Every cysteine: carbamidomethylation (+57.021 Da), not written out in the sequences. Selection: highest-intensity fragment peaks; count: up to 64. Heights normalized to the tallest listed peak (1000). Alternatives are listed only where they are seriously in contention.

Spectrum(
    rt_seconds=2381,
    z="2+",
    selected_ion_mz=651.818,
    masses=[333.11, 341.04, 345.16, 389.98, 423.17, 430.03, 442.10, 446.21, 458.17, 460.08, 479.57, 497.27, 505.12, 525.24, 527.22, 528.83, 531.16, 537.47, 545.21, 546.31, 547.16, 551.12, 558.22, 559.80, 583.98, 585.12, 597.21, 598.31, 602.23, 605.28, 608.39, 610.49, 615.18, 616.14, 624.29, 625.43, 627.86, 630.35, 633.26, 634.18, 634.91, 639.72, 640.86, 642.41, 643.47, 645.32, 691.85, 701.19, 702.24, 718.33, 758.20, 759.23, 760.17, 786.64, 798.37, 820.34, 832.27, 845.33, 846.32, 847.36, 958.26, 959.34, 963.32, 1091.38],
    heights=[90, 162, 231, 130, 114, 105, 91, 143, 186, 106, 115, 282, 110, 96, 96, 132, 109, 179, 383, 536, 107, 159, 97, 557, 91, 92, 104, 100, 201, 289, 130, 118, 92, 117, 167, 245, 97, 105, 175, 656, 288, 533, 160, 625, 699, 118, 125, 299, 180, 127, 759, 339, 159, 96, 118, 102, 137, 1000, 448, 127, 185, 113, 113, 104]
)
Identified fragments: y4 = 505.12, y6 +PV = 701.19, y7 +G = 758.20, y8 +S = 845.33, y8++ = 423.17, y10++ +CL = 559.80, y11++ +P = 608.39, b4 = 458.17, b5 +S = 545.21, b6 +G = 602.23, b8 +PV = 798.37, b5-H2O = 527.22, y3 or b3 = 345.16, b9 or y9 = 958.26, precursor-H2O++ = 642.41, y7 isotope = 759.23, y8 isotope = 846.32
Putative peptide: SPCLSGPVCGLR [almost certain]
PTMs: only the fixed ones | Formula: C53H91N17O17S2 | Share of listed intensity explained: 41% | Bond coverage: 6 of 11 | Measured neutral mass: 1301.621 Da | Order not fixed by the main ion series: C3-L4, P7-V8, C9-R12

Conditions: Proteolysis was carried out with trypsin. The fragmentation method was CID. Fragments were measured at unit resolution, so match them within 0.5 m/z.